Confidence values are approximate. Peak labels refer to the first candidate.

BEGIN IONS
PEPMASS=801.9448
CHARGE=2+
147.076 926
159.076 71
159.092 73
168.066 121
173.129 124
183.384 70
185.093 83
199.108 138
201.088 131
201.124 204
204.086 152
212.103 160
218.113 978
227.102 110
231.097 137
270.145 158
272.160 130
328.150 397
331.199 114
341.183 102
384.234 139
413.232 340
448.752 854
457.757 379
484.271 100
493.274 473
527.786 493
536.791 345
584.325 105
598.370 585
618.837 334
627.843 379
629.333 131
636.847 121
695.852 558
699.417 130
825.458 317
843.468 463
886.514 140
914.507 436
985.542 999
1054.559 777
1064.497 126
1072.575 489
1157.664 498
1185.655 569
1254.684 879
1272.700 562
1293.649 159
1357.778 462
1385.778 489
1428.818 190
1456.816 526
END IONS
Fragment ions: 985.542 -> b10 | 218.113 -> y2 | 147.076 -> y1 | 1254.684 -> b13-H2O | 448.752 -> b9-H2O^2+ | 1054.559 -> b11-H2O | 598.370 -> b5 | 1185.655 -> b12 | 1272.700 -> b13 | 1456.816 -> b15 | 1157.664 -> a12 | 527.786 -> b11-H2O^2+ | 1385.778 -> b14 | 1072.575 -> b11 | 493.274 -> b10^2+ | 843.468 -> b8 | 1357.778 -> a14 | 914.507 -> b9 | 457.757 -> b9^2+ | 627.843 -> b13-H2O^2+ | 536.791 -> b11^2+ | 413.232 -> b8-H2O^2+ | 825.458 -> b8-H2O | 201.124 -> internal-VT | 1428.818 -> a15 | 886.514 -> a9 | 384.234 -> b3 | 201.088 -> y2-NH3 | 699.417 -> b6 | 272.160 -> internal-ITG | 173.129 -> internal-VT-CO | 636.847 -> b13^2+ | 331.199 -> y3 | 584.325 -> b12-H2O^2+ | 484.271 -> b10-H2O^2+ | 159.076 -> internal-TG
Proposed peptide: RQVTITGSAASISLAQ
Assignment confidence: 0.99
Modified residues: none
Intensity explained: 83%
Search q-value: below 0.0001
Measured neutral mass: 1601.875 Da
Residues whose order the peaks leave open: R1-V3, T4-I5, G7-S8

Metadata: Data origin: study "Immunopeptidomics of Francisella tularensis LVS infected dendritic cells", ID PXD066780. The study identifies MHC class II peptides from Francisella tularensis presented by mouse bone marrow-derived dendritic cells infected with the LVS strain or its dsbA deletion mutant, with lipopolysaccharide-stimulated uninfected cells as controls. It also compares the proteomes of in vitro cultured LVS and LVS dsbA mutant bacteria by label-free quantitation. Digestion protocol: none (no protease). These spectra were measured on Q Exactive.